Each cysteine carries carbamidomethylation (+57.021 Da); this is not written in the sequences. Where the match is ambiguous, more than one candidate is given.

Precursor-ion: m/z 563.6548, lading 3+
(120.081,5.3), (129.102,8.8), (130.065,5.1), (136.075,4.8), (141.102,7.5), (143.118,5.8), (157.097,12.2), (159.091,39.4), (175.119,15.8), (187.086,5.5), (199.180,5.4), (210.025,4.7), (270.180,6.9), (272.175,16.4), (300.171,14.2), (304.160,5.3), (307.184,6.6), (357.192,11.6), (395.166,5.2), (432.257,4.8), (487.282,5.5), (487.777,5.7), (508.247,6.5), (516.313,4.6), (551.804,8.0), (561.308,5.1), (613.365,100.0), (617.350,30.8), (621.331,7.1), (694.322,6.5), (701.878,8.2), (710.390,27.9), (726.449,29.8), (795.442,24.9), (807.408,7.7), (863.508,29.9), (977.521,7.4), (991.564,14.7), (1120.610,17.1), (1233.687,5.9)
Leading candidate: VGLWLEQHLPLVER [99%]
Backbone bonds with an ion: 12 of 13
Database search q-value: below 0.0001
Source protein: NAD-specific glutamate dehydrogenase (gdhB, Q9HZE0)
Protein positions: 1567-1580
Organism: Pseudomonas aeruginosa
Order not shown by the fragments: L11-V12
Marked peaks: a2 at 129.102; b2 at 157.097; immonium W at 159.091; y1 at 175.119; b3 at 270.180; internal LW-CO at 272.175; internal LW at 300.171; y2 at 304.160; y5^2 at 307.184; internal GLW at 357.192; internal EQH at 395.166; y7^2 at 432.257; y8-H2O^2 at 487.282; y8-NH3^2 at 487.777; internal LEQH at 508.247; y4 at 516.313; y9-H2O^2 at 551.804; y5 at 613.365; y10^2 at 617.350; y11-NH3^2 at 701.878; y11^2 at 710.390; y6 at 726.449; y13^2 at 795.442; y7 at 863.508; y8 at 991.564; y9 at 1120.610; y10 at 1233.687

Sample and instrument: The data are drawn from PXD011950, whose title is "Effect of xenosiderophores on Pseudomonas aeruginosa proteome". Sample source (organism): Pseudomonas aeruginosa PAO1. Sample conditions: strain: PAO1; material: cell lysate; medium: iron-starvation medium. The digest was prepared with trypsin. Data were collected on Q Exactive.